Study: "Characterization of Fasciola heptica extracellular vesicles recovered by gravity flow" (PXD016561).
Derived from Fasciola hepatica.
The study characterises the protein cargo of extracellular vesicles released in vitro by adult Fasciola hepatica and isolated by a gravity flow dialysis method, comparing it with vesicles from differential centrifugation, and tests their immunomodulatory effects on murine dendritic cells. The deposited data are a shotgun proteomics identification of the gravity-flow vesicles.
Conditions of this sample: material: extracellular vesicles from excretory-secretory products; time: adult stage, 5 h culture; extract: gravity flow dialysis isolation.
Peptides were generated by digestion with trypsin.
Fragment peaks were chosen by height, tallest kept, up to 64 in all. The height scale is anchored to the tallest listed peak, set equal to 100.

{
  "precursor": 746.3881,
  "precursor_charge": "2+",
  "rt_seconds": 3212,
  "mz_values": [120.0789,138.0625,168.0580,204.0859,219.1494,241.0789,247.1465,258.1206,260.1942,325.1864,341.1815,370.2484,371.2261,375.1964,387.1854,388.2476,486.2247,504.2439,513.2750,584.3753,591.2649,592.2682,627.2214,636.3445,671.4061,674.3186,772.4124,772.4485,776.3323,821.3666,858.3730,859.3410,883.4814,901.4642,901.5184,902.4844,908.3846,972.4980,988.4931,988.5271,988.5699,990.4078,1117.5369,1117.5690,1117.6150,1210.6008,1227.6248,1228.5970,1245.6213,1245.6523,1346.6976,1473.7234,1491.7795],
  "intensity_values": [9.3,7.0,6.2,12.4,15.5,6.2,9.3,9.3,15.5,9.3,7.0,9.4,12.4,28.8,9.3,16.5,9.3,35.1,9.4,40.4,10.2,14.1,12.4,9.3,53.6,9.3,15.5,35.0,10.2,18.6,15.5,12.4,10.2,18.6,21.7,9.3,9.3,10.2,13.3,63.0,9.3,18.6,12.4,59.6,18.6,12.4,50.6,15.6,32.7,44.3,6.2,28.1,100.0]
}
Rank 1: FVQESETSPVQIK - high
Modified residues: none; Molecular formula: C66H106N16O23; Calculated mass: 1490.7617 Da; Precursor mass error: -0.0 ppm; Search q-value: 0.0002; Observed mass: 1490.762 Da; Order taken from the database: F1-V2, S5-E6, P9-Q11, I12-K13
What each peak is:
988.5271  y9
1117.5690  y10
671.4061  y6
1227.6248  y11-18
584.3753  y5
504.2439  b4
772.4485  y7
1245.6213  y11
375.1964  b3
821.3666  b7
1228.5970  y11-17
219.1494  a2
260.1942  y2
371.2261  y3-17
883.4814  y8-18
120.0789  imm F
247.1465  b2
325.1864  int PVQ
908.3846  b8